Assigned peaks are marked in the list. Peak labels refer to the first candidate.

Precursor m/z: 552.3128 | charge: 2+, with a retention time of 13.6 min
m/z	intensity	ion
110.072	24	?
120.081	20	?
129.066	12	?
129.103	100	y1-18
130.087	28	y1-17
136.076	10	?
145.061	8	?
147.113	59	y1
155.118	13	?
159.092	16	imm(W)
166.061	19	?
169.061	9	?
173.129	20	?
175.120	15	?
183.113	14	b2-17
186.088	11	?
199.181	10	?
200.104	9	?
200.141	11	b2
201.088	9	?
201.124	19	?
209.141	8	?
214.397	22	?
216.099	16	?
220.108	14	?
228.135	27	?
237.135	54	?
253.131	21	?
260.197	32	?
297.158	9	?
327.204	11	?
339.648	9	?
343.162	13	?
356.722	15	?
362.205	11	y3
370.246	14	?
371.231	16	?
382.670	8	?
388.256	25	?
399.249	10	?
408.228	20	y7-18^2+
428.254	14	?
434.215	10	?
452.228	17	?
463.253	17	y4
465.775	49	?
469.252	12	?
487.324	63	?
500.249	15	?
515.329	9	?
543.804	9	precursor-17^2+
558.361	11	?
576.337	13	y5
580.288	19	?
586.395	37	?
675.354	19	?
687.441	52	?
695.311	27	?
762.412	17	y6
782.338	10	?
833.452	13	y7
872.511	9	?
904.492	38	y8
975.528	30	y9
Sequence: KAAAWITSQK
Estimated confidence: 99%
Competing matches: nothing close
Modified residues: none
Calculated mass: 1102.6135 Da
Bond coverage: 8 of 9
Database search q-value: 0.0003
Stretches of unproven order: S8-Q9

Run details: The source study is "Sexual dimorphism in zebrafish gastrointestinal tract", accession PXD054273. The origin of the sample is Danio rerio. GI tract homogenized in 1% SDS with sonication; proteins run ~2 cm into 12% SDS-PAGE, in-gel reduction, alkylation and trypsin digestion; peptides extracted with formic acid/acetonitrile; label-free LC-MS/MS on Q Exactive HF. Recorded for this sample: material: gastrointestinal tract. Proteolysis: trypsin. Precursors were fragmented using HCD; instrument: Q Exactive HF.